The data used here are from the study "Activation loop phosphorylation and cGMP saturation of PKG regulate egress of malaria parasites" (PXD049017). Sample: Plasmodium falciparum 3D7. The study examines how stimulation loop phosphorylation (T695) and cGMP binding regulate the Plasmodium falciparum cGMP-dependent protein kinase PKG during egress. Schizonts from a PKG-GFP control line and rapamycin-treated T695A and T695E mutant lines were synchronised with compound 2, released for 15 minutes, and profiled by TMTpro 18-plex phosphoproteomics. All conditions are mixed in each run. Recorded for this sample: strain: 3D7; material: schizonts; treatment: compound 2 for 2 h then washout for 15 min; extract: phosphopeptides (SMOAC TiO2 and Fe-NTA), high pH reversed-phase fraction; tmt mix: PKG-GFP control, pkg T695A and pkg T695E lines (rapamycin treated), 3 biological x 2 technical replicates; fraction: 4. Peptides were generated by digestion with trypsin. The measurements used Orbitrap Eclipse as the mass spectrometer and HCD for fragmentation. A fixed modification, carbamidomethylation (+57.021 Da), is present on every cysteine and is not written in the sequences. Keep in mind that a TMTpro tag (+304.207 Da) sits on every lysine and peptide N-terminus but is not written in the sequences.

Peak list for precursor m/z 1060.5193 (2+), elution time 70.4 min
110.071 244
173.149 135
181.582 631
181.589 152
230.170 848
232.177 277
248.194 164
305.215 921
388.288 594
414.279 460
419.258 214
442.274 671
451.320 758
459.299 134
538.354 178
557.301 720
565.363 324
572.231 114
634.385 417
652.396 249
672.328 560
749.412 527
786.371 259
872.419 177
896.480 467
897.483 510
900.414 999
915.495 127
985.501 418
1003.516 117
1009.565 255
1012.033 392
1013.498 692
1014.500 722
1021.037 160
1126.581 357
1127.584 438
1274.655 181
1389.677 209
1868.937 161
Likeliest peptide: HDDNNIIFDS(+79.97)NK
P(correct): 99%
Chemical formula: C76[13C]14H141N20[15N]4O32P; Theoretical neutral mass: 2119.0232 Da; Mass error: +0.4 ppm; Matched intensity: 68%; Backbone bonds with an ion: 9 of 11; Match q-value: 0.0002; From protein: GTPase-activating protein, putative (PF3D7_1405100, Q8IM43); Taxon: Plasmodium falciparum; Observed mass: 2119.024 Da
Annotation:
- H immonium, 110.07
- tag ion, 305.22
- a1, 414.28
- b1, 442.27
- y1, 451.32
- b2, 557.30
- y2, 565.36
- y3-H3PO4, 634.39
- b3, 672.33
- y4-H3PO4, 749.41
- b4, 786.37
- a5, 872.42
- y5-H3PO4, 896.48
- y5-H3PO4 isotope, 897.48
- b5, 900.41
- a6, 985.50
- y6-H3PO4, 1009.57
- b6, 1013.50
- b6 isotope, 1014.50
- b7, 1126.58
- b7 isotope, 1127.58